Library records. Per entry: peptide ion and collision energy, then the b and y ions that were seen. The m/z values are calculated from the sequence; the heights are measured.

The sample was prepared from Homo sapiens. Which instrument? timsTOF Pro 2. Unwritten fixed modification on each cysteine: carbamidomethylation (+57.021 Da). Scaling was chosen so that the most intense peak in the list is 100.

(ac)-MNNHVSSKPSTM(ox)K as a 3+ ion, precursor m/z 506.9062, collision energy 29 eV
{288.101, 44} (b2); {290.144, 52} (y5++); {395.196, 65} (y3); {441.223, 65} (y8++); {482.228, 60} (y4); {539.203, 44} (b4); {579.281, 30} (y5); {616.309, 40} (y11++);
{638.271, 100} (b5); {673.330, 69} (y12++); {725.304, 44} (b6); {812.336, 56} (b7); {881.440, 68} (y8); {940.431, 48} (b8)

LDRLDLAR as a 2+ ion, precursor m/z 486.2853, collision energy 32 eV
{246.156, 49} (y2); {359.240, 79} (y3); {385.219, 44} (b3); {474.267, 31} (y4); {498.303, 13} (b4); {587.351, 69} (y5); {613.330, 100} (b5); {726.414, 73} (b6);
{743.452, 35} (y6); {797.452, 37} (b7)

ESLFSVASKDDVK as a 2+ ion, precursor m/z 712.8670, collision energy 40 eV
{217.082, 78} (b2); {330.166, 52} (b3); {477.234, 55} (b4); {564.266, 36} (b5); {604.330, 45} (y5); {691.362, 100} (y6); {762.399, 88} (y7); {861.468, 54} (y8);
{948.500, 71} (y9); {949.499, 34} (b9); {1064.526, 54} (b10); {1095.568, 39} (y10); {1179.553, 66} (b11); {1278.621, 46} (b12)